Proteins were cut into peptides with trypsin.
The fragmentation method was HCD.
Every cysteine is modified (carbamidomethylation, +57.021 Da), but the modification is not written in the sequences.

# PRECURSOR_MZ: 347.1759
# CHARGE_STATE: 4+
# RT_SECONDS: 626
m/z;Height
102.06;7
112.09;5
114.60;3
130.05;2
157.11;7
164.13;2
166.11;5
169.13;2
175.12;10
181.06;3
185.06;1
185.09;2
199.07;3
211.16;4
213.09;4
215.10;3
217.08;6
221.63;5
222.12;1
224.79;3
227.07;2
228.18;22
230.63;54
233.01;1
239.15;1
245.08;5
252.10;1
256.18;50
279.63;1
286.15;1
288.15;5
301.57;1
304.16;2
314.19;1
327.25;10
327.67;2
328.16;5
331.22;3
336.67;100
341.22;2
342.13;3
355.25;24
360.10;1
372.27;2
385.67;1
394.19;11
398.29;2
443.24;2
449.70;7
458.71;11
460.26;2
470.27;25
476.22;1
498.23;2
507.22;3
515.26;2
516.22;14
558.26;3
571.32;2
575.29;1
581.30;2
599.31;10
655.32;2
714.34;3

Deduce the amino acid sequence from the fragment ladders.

The precursor at m/z 347.1759 with charge 4+ has a neutral mass of 1384.674 Da.

y series | from C-terminus | start H2O + H+ (19.018):
y1 175.12: +156.10 = R
y2 331.22: +156.10 = R
y3 460.26: +129.04 = E
y4 575.29: +115.03 = D
Whole peptide (MH+) minus the last y ion: 810.39 = an unassigned stretch

Take a proton (1.007) as the start and read the b series from the N-terminus:
b2 256.18: +255.17 = possibly R + V (order not shown)
b3 355.25: +99.07 = V
b4 470.27: +115.02 = D
b5 599.31: +129.04 = E
b6 714.34: +115.03 = D

Joining the ladders at b 714.34 and y 575.29: 97.06 = P

So far the sequence reads [255.17 Da]VDEDPDERR, with masses in place of the unread parts.

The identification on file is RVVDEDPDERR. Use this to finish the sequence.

RV accounts for the 255.17 gap (calc. 255.170).
Peptide mass: 1384.670 Da (calculated).

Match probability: 0.99
Matched peaks: {"336.67": "y5++", "230.63": "y3++", "256.18": "b2", "470.27": "b4", "355.25": "b3", "228.18": "a2", "516.22": "y8++", "458.71": "y7++", "394.19": "y6++", "327.25": "a3", "599.31": "b5", "175.12": "y1", "102.06": "imm E", "449.70": "y7-H2O++", "157.11": "y1-H2O", "217.08": "int DE-CO", "166.11": "y2++", "288.15": "y4++", "328.16": "y5-NH3++", "245.08": "int DE", "112.09": "imm R-NH3", "221.63": "y3-H2O++", "213.09": "int DP", "507.22": "y8-H2O++", "331.22": "y2", "558.26": "y4-NH3", "215.10": "int VD", "342.13": "int EDP", "224.79": "y5+++", "714.34": "b6", "227.07": "int DE-H2O", "581.30": "b5-H2O", "655.32": "y5-NH3", "460.26": "y3", "327.67": "y5-H2O++", "185.09": "int DP-CO", "571.32": "a5", "443.24": "y3-NH3", "498.23": "int PDER", "360.10": "int DED", "239.15": "b2-NH3", "575.29": "y4", "222.12": "y3-NH3++", "286.15": "int ER", "385.67": "y6-NH3++", "279.63": "y4-NH3++", "314.19": "y2-NH3"}